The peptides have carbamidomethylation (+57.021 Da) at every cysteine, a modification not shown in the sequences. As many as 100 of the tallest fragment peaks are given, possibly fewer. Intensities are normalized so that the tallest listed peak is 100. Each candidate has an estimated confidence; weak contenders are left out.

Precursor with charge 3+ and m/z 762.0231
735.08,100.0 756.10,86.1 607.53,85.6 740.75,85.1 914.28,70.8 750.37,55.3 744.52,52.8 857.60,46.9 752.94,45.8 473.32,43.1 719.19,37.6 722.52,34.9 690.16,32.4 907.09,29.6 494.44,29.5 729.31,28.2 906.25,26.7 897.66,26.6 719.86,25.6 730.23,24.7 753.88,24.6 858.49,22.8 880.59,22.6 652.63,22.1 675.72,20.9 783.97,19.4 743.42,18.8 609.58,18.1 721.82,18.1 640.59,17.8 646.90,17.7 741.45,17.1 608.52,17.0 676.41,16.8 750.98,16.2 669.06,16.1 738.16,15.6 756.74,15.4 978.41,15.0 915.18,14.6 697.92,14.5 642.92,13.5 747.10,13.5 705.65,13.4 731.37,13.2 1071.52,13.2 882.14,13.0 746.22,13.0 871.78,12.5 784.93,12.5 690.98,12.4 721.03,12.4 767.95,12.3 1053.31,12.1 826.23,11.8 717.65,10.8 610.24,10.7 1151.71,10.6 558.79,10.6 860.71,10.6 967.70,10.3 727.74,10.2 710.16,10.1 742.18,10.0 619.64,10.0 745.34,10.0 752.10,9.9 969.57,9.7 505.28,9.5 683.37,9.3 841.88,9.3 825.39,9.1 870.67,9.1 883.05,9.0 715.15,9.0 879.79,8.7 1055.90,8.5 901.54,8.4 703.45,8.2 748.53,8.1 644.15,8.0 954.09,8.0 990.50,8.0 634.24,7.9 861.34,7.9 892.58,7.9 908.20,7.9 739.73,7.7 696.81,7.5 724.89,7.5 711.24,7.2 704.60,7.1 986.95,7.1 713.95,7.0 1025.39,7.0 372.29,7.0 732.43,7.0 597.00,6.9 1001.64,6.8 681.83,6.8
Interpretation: ESLQLM[+15.9949]ESHPEQRDDIGQR
Estimated probability: 99%
Modifications: oxidation on M6; Formula: C92H150N30O36S; Precursor error: -3.3 ppm; Backbone bonds with an ion: 8 of 18; Species: Equus caballus; Neutral mass: 2283.047 Da
Fragment assignments: {"756.10": "precursor-H2O^3", "607.53": "y10^2", "914.28": "y15^2", "857.60": "y14^2", "473.32": "y4", "719.19": "y18^3 or y12^2", "690.16": "y17^3", "783.97": "y13^2", "1071.52": "b9", "558.79": "y9^2", "703.45": "y6"}

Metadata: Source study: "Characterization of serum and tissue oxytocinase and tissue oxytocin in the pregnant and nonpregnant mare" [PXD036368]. The material is from Equus caballus. Protease for the digest: trypsin. Measurements were performed with Orbitrap Fusion as the instrument. Expect fragment mass errors of up to 0.5 m/z.